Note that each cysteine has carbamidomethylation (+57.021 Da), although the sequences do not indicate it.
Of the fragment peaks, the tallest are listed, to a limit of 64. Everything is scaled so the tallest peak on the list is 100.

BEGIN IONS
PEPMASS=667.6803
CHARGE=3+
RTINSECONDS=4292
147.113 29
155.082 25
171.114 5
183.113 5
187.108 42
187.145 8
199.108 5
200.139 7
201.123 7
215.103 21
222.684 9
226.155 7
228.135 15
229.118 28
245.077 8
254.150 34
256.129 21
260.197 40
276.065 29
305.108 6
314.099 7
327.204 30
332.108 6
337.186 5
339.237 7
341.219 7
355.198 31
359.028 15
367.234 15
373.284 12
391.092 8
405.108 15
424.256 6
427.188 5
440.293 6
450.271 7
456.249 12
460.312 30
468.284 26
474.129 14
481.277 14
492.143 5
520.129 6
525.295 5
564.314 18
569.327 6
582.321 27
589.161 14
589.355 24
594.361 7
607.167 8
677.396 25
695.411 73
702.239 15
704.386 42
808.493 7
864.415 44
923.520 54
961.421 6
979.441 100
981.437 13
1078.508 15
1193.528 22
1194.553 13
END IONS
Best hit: TPGVIGGLLDVDCDESIIK
Confidence: 0.99
Modified residues: only the fixed ones
Elemental formula: C86H145N21O31S
Precursor mass error: +2.7 ppm
Intensity explained: 86%
Bonds covered: 17 of 18
Protein match: Clathrin heavy chain (SMACR_05963, A0A8S8ZQY1)
Protein positions: 819-837
Stretches of unproven order: T1-P2
Fragment matches:
- 147.113: y1
- 155.082: int(PG)
- 171.114: a2
- 183.113: int(SI-H2O)
- 187.108: int(DV-CO)
- 187.145: y3++
- 199.108: b2
- 201.123: int(SI)
- 215.103: int(DV)
- 228.135: a3
- 229.118: int(LD)
- 245.077: int(DE)
- 254.150: int(PGV)
- 256.129: b3
- 260.197: y2
- 276.065: int(DC)
- 314.099: int(DES-H2O)
- 327.204: a4
- 332.108: int(DES)
- 337.186: b4-H2O
- 341.219: int(IGGL)
- 355.198: b4
- 367.234: int(PGVI)
- 373.284: y3
- 391.092: int(DCD)
- 405.108: int(CDE)
- 424.256: int(PGVIG)
- 450.271: b5-H2O
- 460.312: y4
- 468.284: b5
- 481.277: int(PGVIGG)
- 492.143: int(CDES)
- 525.295: b6
- 564.314: b7-H2O
- 582.321: b7
- 589.355: y5
- 677.396: b8-H2O
- 695.411: b8
- 704.386: y6
- 808.493: b9
- 864.415: y7
- 923.520: b10
- 961.421: y8-H2O
- 979.441: y8
- 1078.508: y9
- 1193.528: y10

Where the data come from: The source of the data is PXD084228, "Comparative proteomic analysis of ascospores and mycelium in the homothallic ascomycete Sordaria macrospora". Sample: Sordaria macrospora. The sample: genotype: wild type; medium: SWG medium. Proteins were cut into peptides with trypsin. MS2 spectra: HCD, acquired on Q Exactive HF.